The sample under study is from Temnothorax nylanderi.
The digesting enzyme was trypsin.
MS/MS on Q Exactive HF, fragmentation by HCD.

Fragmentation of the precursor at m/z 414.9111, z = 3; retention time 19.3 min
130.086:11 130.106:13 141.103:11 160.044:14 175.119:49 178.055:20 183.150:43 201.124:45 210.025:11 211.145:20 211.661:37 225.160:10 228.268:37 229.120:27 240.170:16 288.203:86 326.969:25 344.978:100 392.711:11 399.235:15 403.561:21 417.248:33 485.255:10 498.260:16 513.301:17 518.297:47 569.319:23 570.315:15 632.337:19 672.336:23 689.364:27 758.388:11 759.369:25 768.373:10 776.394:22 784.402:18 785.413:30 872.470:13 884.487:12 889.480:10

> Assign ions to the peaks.
175.119: y1+ +R
288.203: y2+ +L
417.248: y3+ +E
518.297: y4+ +T
632.337: y5+ +N
689.364: y6+ +G
776.394: y7+ +S
889.480: y8+ +L
399.235: y3-H2O+
672.336: y6-NH3+
758.388: y7-H2O+
759.369: y7-NH3+
485.255: y9-NH3++
240.170: b2-NH3+

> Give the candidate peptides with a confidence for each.
KKPLSGNTELR (near certain, 99%)

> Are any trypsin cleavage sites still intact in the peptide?
The sequence shows 1: after K1.

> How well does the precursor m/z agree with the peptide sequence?
Theory gives m/z 414.9103; the error is then +1.8 ppm.